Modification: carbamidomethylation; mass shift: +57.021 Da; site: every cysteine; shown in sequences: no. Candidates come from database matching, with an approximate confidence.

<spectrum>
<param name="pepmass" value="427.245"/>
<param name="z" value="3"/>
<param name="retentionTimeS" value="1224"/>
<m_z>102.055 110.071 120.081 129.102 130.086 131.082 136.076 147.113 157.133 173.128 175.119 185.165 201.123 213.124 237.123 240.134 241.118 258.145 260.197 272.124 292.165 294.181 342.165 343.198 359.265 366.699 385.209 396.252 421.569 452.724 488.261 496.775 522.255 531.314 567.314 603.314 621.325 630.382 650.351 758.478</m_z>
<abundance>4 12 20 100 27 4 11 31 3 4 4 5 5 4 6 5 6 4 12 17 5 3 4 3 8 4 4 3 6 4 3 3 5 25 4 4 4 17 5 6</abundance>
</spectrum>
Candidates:
1) KETYKVGDVLK [near certain]
Modified residues: none
Chemical formula: C58H98N14O18
Calculated mass: 1278.7184 Da
Explained intensity: 78%
Bonds covered: 7 of 10
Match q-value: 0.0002
Observed mass: 1278.713 Da
Order not fixed by the main ion series: K1-E2, T3-Y4, G7-D8
Peak assignments:
102.055,immonium E
129.102,y1-H2O
130.086,y1-NH3
136.076,immonium Y
147.113,y1
240.134,b2-H2O
241.118,b2-NH3
258.145,b2
260.197,y2
272.124,internal VGD
292.165,internal YK
342.165,b3-NH3
359.265,y3
366.699,b6-NH3^2
385.209,internal GDVL
421.569,precursor-NH3^3
452.724,b8-NH3^2
522.255,b4
531.314,y5
567.314,b10^2
630.382,y6
650.351,b5
758.478,y7

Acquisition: The sample was digested using trypsin. Recorded on Q Exactive HF-X.